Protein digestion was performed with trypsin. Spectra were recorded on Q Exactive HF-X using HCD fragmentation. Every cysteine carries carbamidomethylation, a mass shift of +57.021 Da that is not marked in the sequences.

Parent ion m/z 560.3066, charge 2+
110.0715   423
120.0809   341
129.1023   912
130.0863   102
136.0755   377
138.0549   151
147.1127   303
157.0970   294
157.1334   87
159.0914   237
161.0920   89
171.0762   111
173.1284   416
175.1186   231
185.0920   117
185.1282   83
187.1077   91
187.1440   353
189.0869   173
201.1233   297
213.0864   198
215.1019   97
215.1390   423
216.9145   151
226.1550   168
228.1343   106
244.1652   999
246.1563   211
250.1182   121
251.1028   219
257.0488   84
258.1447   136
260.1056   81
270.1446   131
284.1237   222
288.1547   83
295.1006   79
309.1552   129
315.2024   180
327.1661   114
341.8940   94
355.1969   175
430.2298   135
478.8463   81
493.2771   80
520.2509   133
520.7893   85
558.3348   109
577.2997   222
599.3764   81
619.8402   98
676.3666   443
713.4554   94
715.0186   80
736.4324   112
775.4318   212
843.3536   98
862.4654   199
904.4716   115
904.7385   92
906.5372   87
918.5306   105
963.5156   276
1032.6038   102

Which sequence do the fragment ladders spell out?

A neutral mass of 1118.599 Da follows from the precursor at m/z 560.3066 with charge 2+.

y fragments, read from the C-terminus, starting with one water and one proton (19.018):
y1 147.1127: +128.0949 = K
y2 244.1652: +97.0525 = P
y3 315.2024: +71.0372 = A
y4 430.2298: +115.0274 = D
y5 577.2997: +147.0699 = F
y6 676.3666: +99.0669 = V
y7 775.4318: +99.0652 = V
y8 862.4654: +87.0336 = S
y9 963.5156: +101.0502 = T
Last y ion to MH+: 156.09 = a gap that may be R, or G + V (this step gives no order)

b ions, from the N-terminus, starting at a proton (1.007):
b ion 157.0970: +156.0897 = a gap that may be R, or G + V (this step gives no order)
b ion 258.1447: +101.0477 = T

That gives [gap 156.0897]TSVVFDAPK; these steps do not settle the rest.

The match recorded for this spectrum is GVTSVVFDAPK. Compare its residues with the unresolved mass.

156.0897 = GV (calculated 156.090)
Calculated mass 1118.597 Da; observed 1118.599 Da.

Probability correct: 99%
Explained peaks: [(147.1127, "y1 +K"), (244.1652, "y2 +P"), (315.2024, "y3 +A"), (430.2298, "y4 +D"), (577.2997, "y5 +F"), (676.3666, "y6 +V"), (775.4318, "y7 +V"), (862.4654, "y8 +S"), (963.5156, "y9 +T"), (157.0970, "b2 +GV"), (258.1447, "b3 +T"), (130.0863, "y1-NH3"), (226.1550, "y2-H2O"), (327.1661, "b4-H2O"), (129.1023, "a2"), (270.1446, "int(VTS-H2O)"), (284.1237, "int(DAP)"), (288.1547, "int(VTS)"), (120.0809, "immonium F")]